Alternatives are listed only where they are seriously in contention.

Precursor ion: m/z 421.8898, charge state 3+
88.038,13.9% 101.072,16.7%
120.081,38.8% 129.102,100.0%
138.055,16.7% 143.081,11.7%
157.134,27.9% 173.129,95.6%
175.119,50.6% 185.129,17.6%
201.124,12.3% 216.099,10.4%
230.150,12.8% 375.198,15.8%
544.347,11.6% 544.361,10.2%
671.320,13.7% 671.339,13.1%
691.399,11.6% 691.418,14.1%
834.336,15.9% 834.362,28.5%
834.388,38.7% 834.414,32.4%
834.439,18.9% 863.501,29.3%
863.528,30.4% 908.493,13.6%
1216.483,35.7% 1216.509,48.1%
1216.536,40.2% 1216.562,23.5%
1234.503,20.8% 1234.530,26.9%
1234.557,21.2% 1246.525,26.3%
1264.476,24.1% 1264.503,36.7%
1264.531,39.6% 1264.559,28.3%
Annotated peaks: y1 +R at 175.119, y4 +WFY at 671.339, y5 +Y at 834.388, b2 +TV at 201.124, a2 at 173.129, imm(F) at 120.081
Shortlist:
1) TVTKYWFYR	98%
Modified residues: none
Formula: C63H86N14O14
Calculated mass: 1262.6448 Da
Precursor error: +2.2 ppm
Bond coverage: 4 of 8
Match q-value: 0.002
Organism: Homo sapiens
Observed mass: 1262.648 Da

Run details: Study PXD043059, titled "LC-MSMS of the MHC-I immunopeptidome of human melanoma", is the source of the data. The origin of the sample is Homo sapiens. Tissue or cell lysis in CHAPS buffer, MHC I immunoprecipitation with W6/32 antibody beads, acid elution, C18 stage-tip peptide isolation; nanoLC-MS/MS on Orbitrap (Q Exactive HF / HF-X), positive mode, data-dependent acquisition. Sample conditions: extract: MHC class I immunoprecipitated peptides. The peptides under study were measured in the absence of a protease digestion step.